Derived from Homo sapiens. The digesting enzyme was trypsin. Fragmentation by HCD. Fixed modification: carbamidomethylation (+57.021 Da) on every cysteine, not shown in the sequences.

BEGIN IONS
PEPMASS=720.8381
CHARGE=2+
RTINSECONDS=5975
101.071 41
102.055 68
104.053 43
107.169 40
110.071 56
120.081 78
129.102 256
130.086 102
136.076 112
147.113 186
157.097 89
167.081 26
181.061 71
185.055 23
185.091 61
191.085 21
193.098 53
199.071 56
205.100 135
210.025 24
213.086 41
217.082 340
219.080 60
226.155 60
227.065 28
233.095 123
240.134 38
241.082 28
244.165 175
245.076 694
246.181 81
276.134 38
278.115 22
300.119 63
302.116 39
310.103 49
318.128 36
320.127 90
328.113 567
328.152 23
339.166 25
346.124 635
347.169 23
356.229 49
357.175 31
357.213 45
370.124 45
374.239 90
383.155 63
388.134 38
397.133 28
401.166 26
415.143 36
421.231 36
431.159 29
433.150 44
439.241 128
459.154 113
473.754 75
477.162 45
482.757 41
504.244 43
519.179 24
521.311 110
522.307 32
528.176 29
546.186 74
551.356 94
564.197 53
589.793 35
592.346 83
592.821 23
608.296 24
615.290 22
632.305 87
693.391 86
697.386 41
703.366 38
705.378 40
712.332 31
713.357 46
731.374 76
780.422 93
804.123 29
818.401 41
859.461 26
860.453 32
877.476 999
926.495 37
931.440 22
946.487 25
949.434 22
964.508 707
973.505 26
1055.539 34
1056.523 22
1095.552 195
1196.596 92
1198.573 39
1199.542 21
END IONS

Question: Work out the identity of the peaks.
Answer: y8 (877.48); y9 (964.51); b2 (245.08); b3 (346.12); b3-18 (328.11); a2 (217.08); y1-18 (129.10); y10 (1095.55); y1 (147.11); internal-TM-28 (205.10); y8^2 (439.24); internal-TM (233.10); b4-18 (459.15); y4 (521.31); y1-17 (130.09); y7 (780.42); y11 (1196.60); internal-TMS (320.13); y3 (374.24); internal-SP-28 (157.10); internal-PSTAFQ (632.31); y6 (693.39); y5 (592.35); y2 (246.18); immonium F (120.08); y9-18^2 (473.75); b5-18 (546.19); immonium E (102.06); internal-SP (185.09); internal-MS (219.08); b5 (564.20); y3-18 (356.23); y3-17 (357.21); b4 (477.16); internal-PSTAF (504.24); immonium M (104.05); immonium Q (101.07); y9^2 (482.76); internal-TMS-18 (302.12); internal-FQ (276.13); a3 (318.13); y11-18^2 (589.79); y8-17 (860.45); internal-PSTA (357.18); b2-18 (227.07); internal-SP-18 (167.08); y8-18 (859.46); internal-AFQ (347.17); internal-MS-28 (191.09)

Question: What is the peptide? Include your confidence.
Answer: DETMSPSTAFQVK (very strong, 99%)

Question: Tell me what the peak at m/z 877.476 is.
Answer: What appears at m/z 877.476 is y8, namely the last 8 residues (PSTAFQVK), charge 1+.